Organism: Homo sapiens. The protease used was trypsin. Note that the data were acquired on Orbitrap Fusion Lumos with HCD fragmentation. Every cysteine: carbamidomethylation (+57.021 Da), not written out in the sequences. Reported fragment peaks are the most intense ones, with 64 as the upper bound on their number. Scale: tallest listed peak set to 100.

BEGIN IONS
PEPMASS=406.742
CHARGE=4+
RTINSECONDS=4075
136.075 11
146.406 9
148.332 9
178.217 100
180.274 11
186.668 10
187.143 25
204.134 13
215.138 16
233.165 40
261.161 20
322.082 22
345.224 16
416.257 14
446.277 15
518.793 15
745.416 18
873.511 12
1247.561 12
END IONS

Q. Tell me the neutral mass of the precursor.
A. By the relation M = (m/z − 1.00728) × 4, M is 1622.939 Da.

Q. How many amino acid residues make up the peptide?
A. Length: 13 residues.

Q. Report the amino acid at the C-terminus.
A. Residue: lysine (K).

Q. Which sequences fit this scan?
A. LFITIYKDALK[GG]GK
P(correct): 0.99

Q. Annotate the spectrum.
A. 136.075 -> imm Y, 204.134 -> y2, 233.165 -> a2, 261.161 -> b2, 446.277 -> y3, 518.793 -> y8++, 745.416 -> y6, 873.511 -> y7

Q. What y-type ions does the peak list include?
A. y2, y3, y6, y7 and y8.

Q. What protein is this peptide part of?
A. Zinc finger FYVE domain-containing protein 16 (ZFYVE16, Q7Z3T8), residues 1117 to 1129.